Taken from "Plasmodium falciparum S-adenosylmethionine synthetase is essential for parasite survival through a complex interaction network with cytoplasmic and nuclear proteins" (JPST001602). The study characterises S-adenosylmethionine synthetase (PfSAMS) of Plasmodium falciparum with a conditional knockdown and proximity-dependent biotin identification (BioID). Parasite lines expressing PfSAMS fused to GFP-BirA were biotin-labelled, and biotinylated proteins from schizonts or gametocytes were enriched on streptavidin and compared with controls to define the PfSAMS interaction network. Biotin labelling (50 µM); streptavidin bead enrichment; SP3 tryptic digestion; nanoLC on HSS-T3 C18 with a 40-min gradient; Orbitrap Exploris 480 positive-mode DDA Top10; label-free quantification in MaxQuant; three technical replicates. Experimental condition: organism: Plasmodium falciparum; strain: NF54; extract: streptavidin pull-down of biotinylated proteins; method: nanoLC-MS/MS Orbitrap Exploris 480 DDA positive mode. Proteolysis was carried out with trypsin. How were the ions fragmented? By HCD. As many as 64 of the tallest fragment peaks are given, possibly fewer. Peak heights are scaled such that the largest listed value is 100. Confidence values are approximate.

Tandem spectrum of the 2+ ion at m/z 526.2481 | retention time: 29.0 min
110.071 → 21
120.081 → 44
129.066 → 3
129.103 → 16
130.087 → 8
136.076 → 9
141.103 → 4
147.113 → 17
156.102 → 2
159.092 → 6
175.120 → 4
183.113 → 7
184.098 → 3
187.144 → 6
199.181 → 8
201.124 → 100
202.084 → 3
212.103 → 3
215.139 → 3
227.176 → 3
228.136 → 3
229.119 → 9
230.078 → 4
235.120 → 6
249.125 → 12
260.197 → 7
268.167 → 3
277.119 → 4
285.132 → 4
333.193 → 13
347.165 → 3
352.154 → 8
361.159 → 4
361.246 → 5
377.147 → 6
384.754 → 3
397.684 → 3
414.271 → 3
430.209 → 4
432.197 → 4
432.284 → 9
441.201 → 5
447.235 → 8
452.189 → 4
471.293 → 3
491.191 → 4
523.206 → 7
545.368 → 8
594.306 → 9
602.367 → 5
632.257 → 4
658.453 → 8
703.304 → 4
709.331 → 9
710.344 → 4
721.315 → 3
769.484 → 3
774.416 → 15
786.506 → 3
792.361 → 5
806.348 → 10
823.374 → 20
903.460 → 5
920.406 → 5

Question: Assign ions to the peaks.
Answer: immonium F 120.081, y1-H2O 129.103, y1-NH3 130.087, y1 147.113, immonium W 159.092, a2 201.124, int. ND-CO 202.084, int. LN 228.136, b2 229.119, int. ND 230.078, y2 333.193, int. NDF 377.147, y3-NH3 430.209, y3 447.235, int. NDFN 491.191, y4 594.306, y5 709.331, y6-NH3 806.348, y6 823.374

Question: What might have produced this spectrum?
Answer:
1) DLNDFNWK	0.99
Another precursor seems to contribute: AGPHC[Carbamidomethyl]PTAQLIATLK/3 at m/z 526.62, with b2 129.066, y2 260.197, y3 361.246, y4 432.284, b5 523.206, y5 545.368, y6 658.453, b7 721.315, y7 786.506, b9 920.406